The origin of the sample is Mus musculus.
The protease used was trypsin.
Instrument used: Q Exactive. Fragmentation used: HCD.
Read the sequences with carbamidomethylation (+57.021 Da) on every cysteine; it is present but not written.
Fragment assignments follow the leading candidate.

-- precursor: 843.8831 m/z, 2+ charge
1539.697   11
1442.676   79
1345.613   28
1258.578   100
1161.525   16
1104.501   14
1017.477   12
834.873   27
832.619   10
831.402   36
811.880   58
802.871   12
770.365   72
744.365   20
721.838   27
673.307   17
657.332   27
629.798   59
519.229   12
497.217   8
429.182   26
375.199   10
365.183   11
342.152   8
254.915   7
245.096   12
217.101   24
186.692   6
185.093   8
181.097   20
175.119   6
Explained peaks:
175.119 → y1 +R
375.199 → y3 +AE
657.332 → y6 +PQG
744.365 → y7 +S
831.402 → y8 +S
1017.477 → y9 +W
1104.501 → y10 +S
1161.525 → y11 +G
1258.578 → y12 +P
629.798 → y12^2+
1345.613 → y13 +S
673.307 → y13^2+
1442.676 → y14 +P
721.838 → y14^2+
1539.697 → y15 +P
770.365 → y15^2+
245.096 → b2 +M[+15.9949]P
342.152 → b3 +P
429.182 → b4 +S
181.097 → b2-64
365.183 → b4-64
217.101 → a2
811.880 → precursor-64^2+
834.873 → precursor-18^2+
185.093 → internal PS
Assignment: M[+15.9949]PPSPGSWSSPQGAER
How sure: near certain, 99%
Elemental formula: C71H107N21O25S | Calculated mass: 1685.7468 Da | Precursor mass error: +2.9 ppm | Cleavages seen: 12 of 15 | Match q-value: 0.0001 | Organism: Mus musculus | Observed mass: 1685.752 Da | Stretches of unproven order: P11-G13, A14-E15